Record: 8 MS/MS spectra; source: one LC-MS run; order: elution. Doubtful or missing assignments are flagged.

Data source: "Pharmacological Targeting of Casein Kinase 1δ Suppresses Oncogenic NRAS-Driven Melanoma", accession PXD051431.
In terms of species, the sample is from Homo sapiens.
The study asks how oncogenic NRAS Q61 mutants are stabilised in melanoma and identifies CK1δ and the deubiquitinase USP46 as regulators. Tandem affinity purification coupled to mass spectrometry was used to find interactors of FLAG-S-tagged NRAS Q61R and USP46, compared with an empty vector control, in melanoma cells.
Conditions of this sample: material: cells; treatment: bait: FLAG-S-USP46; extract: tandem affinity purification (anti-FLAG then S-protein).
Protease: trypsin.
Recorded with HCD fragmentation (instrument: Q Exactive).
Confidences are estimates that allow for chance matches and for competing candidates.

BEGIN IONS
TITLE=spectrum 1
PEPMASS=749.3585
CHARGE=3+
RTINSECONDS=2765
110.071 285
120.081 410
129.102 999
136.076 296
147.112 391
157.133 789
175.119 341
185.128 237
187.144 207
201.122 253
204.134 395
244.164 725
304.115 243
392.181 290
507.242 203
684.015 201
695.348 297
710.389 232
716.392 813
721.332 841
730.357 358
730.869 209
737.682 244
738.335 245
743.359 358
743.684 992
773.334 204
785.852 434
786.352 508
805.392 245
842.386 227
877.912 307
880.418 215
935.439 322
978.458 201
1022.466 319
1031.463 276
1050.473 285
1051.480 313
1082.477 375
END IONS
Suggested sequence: RQAQQ[+0.9840]ERDELADEIANSSGK (30%) / RQ[+0.9840]AQQERDELADEIANSSGK (30%) / RQAQ[+0.9840]QERDELADEIANSSGK (25%) / other (15%)
The fragments leave the site open.
Species: Homo sapiens
Explained peaks (best match):
- y1-H2O+, 129.102
- y1+, 147.112
- y2+, 204.134
- b8++, 507.242
- b12++, 721.332
- precursor-H2O+++, 743.359
- precursor-NH3+++, 743.684
- b13++, 785.852
- b13++ 13C, 786.352
- y8+, 805.392
- b14++, 842.386
- b15++, 877.912
- b7-H2O+, 880.418
- b17++, 978.458
- b19++, 1050.473

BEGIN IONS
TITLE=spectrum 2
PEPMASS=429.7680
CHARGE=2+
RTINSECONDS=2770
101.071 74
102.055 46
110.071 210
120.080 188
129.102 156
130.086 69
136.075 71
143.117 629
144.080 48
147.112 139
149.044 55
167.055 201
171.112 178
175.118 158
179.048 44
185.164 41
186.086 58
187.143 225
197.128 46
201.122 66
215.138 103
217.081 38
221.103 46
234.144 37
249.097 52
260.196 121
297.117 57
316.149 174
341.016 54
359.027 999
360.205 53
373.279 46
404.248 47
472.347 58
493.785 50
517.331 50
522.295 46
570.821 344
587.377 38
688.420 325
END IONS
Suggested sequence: AVTDVIIK (99%)
Mass error: -0.9 ppm
Bonds covered: 6 of 7
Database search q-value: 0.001
Termini: one end was not made by the enzyme
Explained peaks:
- y1-H2O+, 129.102
- y1-NH3+, 130.086
- a2+, 143.117
- y1+, 147.112
- b2+, 171.112
- y2+, 260.196
- internal VTD, 316.149
- y3+, 373.279
- y4+, 472.347
- y5+, 587.377
- y6+, 688.420

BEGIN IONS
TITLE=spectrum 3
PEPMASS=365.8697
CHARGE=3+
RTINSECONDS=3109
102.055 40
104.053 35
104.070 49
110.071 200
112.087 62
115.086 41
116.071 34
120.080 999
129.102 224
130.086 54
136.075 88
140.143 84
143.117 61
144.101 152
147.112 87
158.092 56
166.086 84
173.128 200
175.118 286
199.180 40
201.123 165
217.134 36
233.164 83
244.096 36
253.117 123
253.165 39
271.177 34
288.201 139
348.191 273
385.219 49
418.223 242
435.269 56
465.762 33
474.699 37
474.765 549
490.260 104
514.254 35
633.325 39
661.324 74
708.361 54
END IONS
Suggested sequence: FIRDEFLR (99%)
Mass error: -0.0 ppm
Bonds covered: 5 of 7
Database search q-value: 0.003
Species: Homo sapiens
Termini: one end was not made by the enzyme
Explained peaks:
- Imm-E, 102.055
- Imm-R-NH3, 112.087
- Imm-F, 120.080
- y1-NH3+, 158.092
- y1+, 175.118
- a2+, 233.164
- y2-NH3+, 271.177
- y2+, 288.201
- internal IRD, 385.219
- y6++, 418.223
- y3+, 435.269
- y7-H2O++, 465.762
- y7++, 474.765
- b5+, 661.324

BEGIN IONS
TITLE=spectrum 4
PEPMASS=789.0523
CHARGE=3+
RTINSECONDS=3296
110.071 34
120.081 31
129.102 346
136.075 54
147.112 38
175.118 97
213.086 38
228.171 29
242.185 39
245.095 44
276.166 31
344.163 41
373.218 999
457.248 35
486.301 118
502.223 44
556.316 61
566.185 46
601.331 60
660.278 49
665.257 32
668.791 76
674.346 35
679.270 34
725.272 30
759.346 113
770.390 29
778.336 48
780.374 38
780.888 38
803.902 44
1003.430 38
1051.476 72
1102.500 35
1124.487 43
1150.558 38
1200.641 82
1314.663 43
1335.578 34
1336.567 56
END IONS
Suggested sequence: VKDSDDVPM[+15.9949]VLVGNKC[+47.9847]DLPTR (80%) / other (20%)
Explained peaks:
- y1+, 175.118
- b2+, 228.171
- internal PM[+15.9949], 245.095
- y2+, 276.166
- internal VPM[+15.9949], 344.163
- y3+, 373.218
- internal PM[+15.9949]VL, 457.248
- y4+, 486.301
- b9++, 502.223
- internal PM[+15.9949]VLV, 556.316
- y5+, 601.331
- b6+, 660.278
- b7+, 759.346
- y14++, 803.902
- b9+, 1003.430
- y9+, 1051.476
- b10+, 1102.500
- y10+, 1150.558
- b12+, 1314.663

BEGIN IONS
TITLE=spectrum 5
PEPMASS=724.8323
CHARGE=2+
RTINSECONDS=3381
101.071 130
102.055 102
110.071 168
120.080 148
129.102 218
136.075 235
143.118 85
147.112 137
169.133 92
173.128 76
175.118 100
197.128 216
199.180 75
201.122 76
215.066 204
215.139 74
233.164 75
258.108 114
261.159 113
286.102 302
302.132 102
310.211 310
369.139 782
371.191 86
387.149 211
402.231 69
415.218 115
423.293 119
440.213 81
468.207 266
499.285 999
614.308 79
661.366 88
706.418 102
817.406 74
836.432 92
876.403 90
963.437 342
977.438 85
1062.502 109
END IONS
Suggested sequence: [+27.9949]-GEATVSFDDPPSAK (90%)
Mass error: +2.3 ppm
Bonds covered: 9 of 13
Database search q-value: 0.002
Explained peaks:
- Imm-E, 102.055
- Imm-F, 120.080
- y1-H2O+, 129.102
- y1+, 147.112
- y2-NH3+, 201.122
- b2+, 215.066
- a3+, 258.108
- b3+, 286.102
- internal EAT, 302.132
- b4-H2O+, 369.139
- b4+, 387.149
- y4+, 402.231
- b5-H2O+, 468.207
- y5+, 499.285
- y6+, 614.308
- y8+, 876.403
- y9+, 963.437
- y10+, 1062.502

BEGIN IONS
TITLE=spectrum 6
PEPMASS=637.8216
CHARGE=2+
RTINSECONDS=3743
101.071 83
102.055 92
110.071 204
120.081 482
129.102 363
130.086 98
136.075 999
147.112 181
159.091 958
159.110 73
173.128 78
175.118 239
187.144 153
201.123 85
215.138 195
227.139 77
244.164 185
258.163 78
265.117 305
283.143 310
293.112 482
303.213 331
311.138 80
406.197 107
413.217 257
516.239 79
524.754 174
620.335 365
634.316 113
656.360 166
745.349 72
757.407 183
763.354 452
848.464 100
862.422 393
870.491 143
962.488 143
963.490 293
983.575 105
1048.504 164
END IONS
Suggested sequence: [+27.9949]-VVWVEESDKR (85%) / other (15%)
Mass error: -1.3 ppm
Bonds covered: 6 of 9
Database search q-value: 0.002
Species: Homo sapiens
Explained peaks:
- Imm-E, 102.055
- Imm-W, 159.091
- y1+, 175.118
- b2+, 227.139
- y2+, 303.213
- b3+, 413.217
- y8-NH3++, 516.239
- y8++, 524.754
- y5+, 634.316
- y6-H2O+, 745.349
- y6+, 763.354
- y7+, 862.422
- y8+, 1048.504

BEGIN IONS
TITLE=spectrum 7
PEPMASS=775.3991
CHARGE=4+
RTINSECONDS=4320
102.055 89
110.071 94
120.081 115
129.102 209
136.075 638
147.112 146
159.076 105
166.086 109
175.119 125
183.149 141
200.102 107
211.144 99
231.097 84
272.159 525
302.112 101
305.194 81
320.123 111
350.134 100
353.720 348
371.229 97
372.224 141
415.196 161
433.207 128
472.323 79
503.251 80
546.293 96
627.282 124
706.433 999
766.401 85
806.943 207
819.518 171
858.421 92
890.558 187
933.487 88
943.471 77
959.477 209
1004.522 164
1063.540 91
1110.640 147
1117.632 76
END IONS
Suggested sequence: TGIVM[+15.9949]DSGDGVTHTVPIYEGYALPHAILR (90%)
Mass error: +4.2 ppm
Bonds covered: 11 of 28
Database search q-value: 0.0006
Termini: one end was not made by the enzyme
Explained peaks:
- Imm-E, 102.055
- Imm-H, 110.071
- Imm-Y, 136.075
- b2+, 159.076
- y1+, 175.119
- internal PI-CO, 183.149
- internal PI, 211.144
- b3+, 272.159
- y5++, 305.194
- internal YEG, 350.134
- y6++, 353.720
- b4+, 371.229
- y4+, 472.323
- internal PIYE, 503.251
- y6+, 706.433
- y14++, 806.943
- y7+, 819.518
- y8+, 890.558
- y10+, 1110.640

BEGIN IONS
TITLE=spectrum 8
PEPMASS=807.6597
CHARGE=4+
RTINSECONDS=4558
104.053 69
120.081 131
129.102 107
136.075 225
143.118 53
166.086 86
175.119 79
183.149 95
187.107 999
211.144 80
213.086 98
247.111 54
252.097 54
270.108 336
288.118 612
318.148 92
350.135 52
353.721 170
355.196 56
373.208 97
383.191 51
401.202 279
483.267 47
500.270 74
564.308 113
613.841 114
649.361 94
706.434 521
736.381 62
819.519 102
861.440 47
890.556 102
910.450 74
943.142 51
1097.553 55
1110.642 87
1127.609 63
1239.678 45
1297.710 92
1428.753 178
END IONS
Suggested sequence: [+27.9949]-TTGIVM[+15.9949]DSGDGVTHTVPIYEGYALPHAILR (40%) / other (60%)
Explained peaks:
- Imm-M, 104.053
- Imm-Y, 136.075
- y1+, 175.119
- internal PI-CO, 183.149
- internal PI, 211.144
- b2-H2O+, 213.086
- internal VM[+15.9949], 247.111
- b3-H2O+, 270.108
- b3+, 288.118
- internal YEG, 350.135
- y6++, 353.721
- a4+, 373.208
- b4-H2O+, 383.191
- b4+, 401.202
- b5+, 500.270
- y6+, 706.434
- y7+, 819.519
- y8+, 890.556
- y26+++, 943.142
- y10+, 1110.642
- y11+, 1239.678